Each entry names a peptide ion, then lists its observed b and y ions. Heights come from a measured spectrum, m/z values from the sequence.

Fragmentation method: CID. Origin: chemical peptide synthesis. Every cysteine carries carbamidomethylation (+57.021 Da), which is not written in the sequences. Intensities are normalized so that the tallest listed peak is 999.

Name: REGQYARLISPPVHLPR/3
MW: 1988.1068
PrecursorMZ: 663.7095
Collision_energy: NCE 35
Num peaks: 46
193.132 1 y3(2+)
236.119 1 b4(2+)
261.661 33 y4(2+)
272.172 120 y2
286.151 36 b2
311.195 16 y5(2+)
317.651 2 b5(2+)
343.172 15 b3
353.169 17 b6(2+)
359.722 52 y6(2+)
385.256 67 y3
408.248 308 y7(2+)
431.220 432 b7(2+)
451.764 64 y8(2+)
471.231 98 b4
487.762 81 b8(2+)
508.306 6 y9(2+)
522.315 120 y4
544.304 101 b9(2+)
564.848 46 y10(2+)
587.820 242 b10(2+)
621.383 60 y5
634.294 126 b5
636.346 24 b11(2+)
678.417 45 y12(2+)
684.873 38 b12(2+)
705.331 132 b6
718.436 291 y6
734.407 761 b13(2+)
759.949 102 y13(2+)
802.936 814 b14(2+)
815.489 672 y7
823.978 28 y14(2+)
852.489 604 y15(2+)
859.478 747 b15(2+)
861.433 20 b7
902.521 446 y8
908.005 355 b16(2+)
917.010 999 y16(2+)
974.517 4 b8
1015.605 177 y9
1087.601 3 b9
1128.689 230 y10
1174.633 3 b10
1284.790 1 y11
1467.807 1 b13

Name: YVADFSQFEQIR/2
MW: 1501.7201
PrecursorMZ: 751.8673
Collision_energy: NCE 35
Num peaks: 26
263.139 182 b2
288.203 117 y2
334.176 92 b3
410.719 21 y6(2+)
416.262 248 y3
449.203 140 b4
454.235 7 y7(2+)
527.769 68 y8(2+)
545.304 382 y4
585.283 11 y9(2+)
596.271 232 b5
620.801 311 y10(2+)
670.336 47 y11(2+)
683.304 86 b6
692.373 563 y5
811.362 138 b7
820.431 334 y6
907.463 999 y7
958.430 142 b8
1054.532 469 y8
1087.473 165 b9
1169.559 417 y9
1215.532 136 b10
1240.596 941 y10
1328.616 228 b11
1339.664 8 y11

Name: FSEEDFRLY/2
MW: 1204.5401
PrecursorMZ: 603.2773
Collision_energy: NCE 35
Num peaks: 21
182.081 128 y1
235.108 312 b2
295.165 329 y2
357.184 21 y5(2+)
364.150 92 b3
421.706 5 y6(2+)
451.266 579 y3
456.198 201 b7(2+)
486.227 144 y7(2+)
493.193 271 b4
512.740 519 b8(2+)
529.743 81 y8(2+)
598.335 114 y4
608.220 178 b5
713.362 877 y5
755.288 117 b6
842.404 856 y6
911.389 611 b7
971.447 999 y7
1024.473 520 b8
1058.479 301 y8

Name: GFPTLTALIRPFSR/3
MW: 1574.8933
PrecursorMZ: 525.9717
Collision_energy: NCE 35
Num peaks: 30
175.119 4 y1
205.097 77 b2
205.113 77 y3(2+)
253.640 1 y4(2+)
262.151 1 y2
302.150 7 b3
331.690 5 y5(2+)
388.232 8 y6(2+)
403.198 7 b4
409.219 4 y3
444.774 12 y7(2+)
480.293 21 y8(2+)
506.272 52 y4
516.282 52 b5
530.817 6 y9(2+)
535.821 26 b10(2+)
587.359 38 y10(2+)
617.329 10 b6
637.883 66 y11(2+)
657.882 8 b12(2+)
662.373 6 y5
686.409 999 y12(2+)
688.366 18 b7
759.943 7 y13(2+)
775.457 1 y6
801.451 3 b8
888.541 1 y7
914.535 1 b9
959.578 1 y8
1070.636 1 b10